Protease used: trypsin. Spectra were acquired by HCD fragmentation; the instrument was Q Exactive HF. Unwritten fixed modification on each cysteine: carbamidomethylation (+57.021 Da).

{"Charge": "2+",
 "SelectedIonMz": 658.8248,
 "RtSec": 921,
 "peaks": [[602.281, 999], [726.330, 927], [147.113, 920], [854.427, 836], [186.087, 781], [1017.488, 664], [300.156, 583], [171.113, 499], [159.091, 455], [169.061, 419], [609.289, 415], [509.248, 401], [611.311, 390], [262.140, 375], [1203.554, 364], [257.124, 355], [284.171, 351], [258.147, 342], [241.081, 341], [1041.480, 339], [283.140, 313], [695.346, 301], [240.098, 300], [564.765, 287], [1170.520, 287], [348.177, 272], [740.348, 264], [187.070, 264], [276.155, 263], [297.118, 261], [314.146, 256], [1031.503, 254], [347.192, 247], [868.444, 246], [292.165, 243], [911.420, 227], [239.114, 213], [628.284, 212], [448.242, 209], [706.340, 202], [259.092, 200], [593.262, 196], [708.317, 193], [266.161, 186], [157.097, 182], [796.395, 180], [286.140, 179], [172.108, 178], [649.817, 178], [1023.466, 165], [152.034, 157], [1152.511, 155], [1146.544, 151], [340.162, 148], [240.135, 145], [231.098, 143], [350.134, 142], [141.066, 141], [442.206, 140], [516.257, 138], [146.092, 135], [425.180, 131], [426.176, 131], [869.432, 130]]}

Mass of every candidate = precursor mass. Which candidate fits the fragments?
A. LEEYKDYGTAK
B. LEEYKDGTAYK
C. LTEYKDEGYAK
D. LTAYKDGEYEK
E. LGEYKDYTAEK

(E)
Matched b and y ions by option: 4 for A, 4 for B, 4 for C, 6 for D and 14 for E.

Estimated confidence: 0.99
Ions assigned: 147.113 y1 | 169.061 internal-GE-H2O | 171.113 b2 | 187.070 internal-GE | 258.147 y2-H2O | 276.155 y2 | 292.165 internal-YK | 300.156 b3 | 347.192 y3 | 350.134 internal-GEY | 448.242 y4 | 509.248 y8^2+ | 564.765 y9-H2O^2+ | 602.281 y10^2+ | 649.817 parent-H2O^2+ | 706.340 b6 | 708.317 y6-H2O | 726.330 y6 | 854.427 y7 | 1017.488 y8 | 1041.480 b9 | 1152.511 b10-H2O | 1203.554 y10